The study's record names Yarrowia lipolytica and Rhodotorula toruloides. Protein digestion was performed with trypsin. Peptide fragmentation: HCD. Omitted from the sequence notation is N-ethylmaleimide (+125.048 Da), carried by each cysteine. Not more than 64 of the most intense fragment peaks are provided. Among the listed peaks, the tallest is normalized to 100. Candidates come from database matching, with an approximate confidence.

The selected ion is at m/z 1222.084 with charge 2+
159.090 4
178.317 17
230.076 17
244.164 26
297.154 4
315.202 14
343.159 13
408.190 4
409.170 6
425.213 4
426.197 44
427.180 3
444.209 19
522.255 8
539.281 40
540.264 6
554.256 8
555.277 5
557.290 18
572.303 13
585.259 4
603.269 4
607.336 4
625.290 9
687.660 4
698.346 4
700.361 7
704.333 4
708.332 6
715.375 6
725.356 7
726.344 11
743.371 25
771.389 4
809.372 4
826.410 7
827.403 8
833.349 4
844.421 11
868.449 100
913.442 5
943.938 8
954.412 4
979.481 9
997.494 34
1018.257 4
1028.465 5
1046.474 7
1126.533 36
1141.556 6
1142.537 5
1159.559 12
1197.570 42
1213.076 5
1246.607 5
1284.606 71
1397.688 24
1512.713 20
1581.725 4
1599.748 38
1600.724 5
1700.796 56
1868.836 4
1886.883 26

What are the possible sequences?
DNLTLWTSDLSAEEPAQQEAPK
Match confidence: 0.99

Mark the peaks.
y8 868.449 | y12 1284.606 | y16 1700.796 | b4-H2O 426.197 | y11 1197.570 | b5-H2O 539.281 | y15 1599.748 | y10 1126.533 | y9 997.494 | y17 1886.883 | y2 244.164 | b6 743.371 | y13 1397.688 | y14 1512.713 | b4 444.209 | b5 557.290 | b2 230.076 | y3 315.202 | b3 343.159 | y5 572.303 | b10 1159.559 | b7 844.421 | b6-NH3 726.344 | y9-H2O 979.481 | int. PAQQEA 625.290 | int. PAQQE 554.256 | y17²⁺ 943.938 | b7-H2O 826.410 | b6-H2O 725.356 | b9 1046.474 | y6 700.361 | b5-NH3 540.264 | b10-H2O 1141.556 | a6 715.375 | b8-H2O 913.442 | b9-H2O 1028.465 | y5-NH3 555.277 | b10-NH3 1142.537 | p-H2O²⁺ 1213.076 | immonium W 159.090 | y15-H2O 1581.725 | int. PAQ 297.154 | y7 771.389 | int. PAQQ 425.213 | b4-NH3 427.180

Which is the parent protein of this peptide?
RHTO0S04e00562g1_1 (RHTO0S_04e00562g, A0A061AWI4, Rhodotorula toruloides), residues 231 to 252; it is shared, with other genes numbering 1.

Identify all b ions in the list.
b2, b3, b4, b5, b6, b7, b9 and b10.